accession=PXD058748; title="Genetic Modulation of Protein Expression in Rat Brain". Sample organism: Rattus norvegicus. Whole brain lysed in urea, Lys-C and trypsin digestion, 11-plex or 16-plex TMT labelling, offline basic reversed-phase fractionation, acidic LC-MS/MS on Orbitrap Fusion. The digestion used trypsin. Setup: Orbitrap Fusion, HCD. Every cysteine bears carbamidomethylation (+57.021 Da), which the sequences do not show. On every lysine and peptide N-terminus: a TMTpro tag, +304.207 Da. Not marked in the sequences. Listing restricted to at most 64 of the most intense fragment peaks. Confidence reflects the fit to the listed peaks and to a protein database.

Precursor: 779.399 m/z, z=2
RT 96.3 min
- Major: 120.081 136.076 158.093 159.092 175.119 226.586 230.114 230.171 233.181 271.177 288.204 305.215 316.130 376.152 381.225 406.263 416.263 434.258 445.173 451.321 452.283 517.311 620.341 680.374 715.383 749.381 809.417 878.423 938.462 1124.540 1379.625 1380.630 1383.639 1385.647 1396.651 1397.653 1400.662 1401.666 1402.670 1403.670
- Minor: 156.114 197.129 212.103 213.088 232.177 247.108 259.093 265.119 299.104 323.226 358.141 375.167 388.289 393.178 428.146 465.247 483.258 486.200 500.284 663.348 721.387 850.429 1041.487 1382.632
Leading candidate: EWEEYTQIR (prob. 99%)
Molecular formula: C64[13C]7H105N15[15N]2O22
Calculated monoisotopic mass: 1556.7796 Da
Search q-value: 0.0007
From protein: Actin-histidine N-methyltransferase (Setd3, G3V6U9)
Taxon: Rattus norvegicus
Residues the ladder does not order: none
Peak annotations:
136.076: Imm-Y
158.093: y1-NH3
159.092: Imm-W
175.119: y1
212.103: int TQ-H2O
230.114: int TQ
247.108: int YT-H2O
259.093: int EE
265.119: int YT
271.177: y2-NH3
288.204: y2
305.215: tag ion
316.130: int WE
375.167: int YTQ-H2O
393.178: int YTQ
406.263: a1
416.263: y3
434.258: b1
445.173: int WEE
500.284: y4-NH3
517.311: y4
620.341: b2
663.348: y5-NH3
680.374: y5
721.387: a3
749.381: b3
809.417: y6
850.429: a4
878.423: b4
938.462: y7
1041.487: b5
1124.540: y8